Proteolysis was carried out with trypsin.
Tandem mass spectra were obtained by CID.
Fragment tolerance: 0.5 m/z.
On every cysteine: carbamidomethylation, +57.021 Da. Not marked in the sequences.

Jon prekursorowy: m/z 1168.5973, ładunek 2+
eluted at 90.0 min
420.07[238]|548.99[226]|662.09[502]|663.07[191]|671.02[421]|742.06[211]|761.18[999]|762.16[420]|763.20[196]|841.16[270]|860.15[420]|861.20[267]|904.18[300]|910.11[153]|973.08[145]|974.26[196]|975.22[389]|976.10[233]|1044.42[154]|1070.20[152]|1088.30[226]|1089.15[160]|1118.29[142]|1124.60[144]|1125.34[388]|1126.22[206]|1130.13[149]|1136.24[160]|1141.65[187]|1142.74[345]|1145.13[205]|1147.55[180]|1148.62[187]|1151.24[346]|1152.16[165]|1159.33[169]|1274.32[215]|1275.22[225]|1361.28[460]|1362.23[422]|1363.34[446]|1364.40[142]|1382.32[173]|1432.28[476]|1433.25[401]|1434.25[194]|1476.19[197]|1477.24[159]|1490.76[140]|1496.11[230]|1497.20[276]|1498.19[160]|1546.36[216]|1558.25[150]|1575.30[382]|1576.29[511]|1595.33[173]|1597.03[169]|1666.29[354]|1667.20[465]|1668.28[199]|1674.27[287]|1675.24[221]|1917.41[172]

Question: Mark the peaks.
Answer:
761.18 → y7
662.09 → y6
1432.28 → y14
1361.28 → y13
1363.34 → b13
1362.23 → y13 iso1
762.16 → y7 iso1
860.15 → y8
1433.25 → y14 iso1
975.22 → b9
1575.30 → b15
904.18 → b8
861.20 → y8 iso1
420.07 → y4
976.10 → b9 iso1
548.99 → y5
1088.30 → y10
1274.32 → y12
663.07 → y6 iso1
1089.15 → y10 iso1
1044.42 → b10-H2O
1070.20 → y10-H2O
973.08 → y9
1364.40 → b13 iso1

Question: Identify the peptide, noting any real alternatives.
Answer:
  VSQELAYLASDADLVVLEGMGR	99%

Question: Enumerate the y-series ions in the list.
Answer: y4, y5, y6, y7, y8, y9, y10, y12, y13 and y14.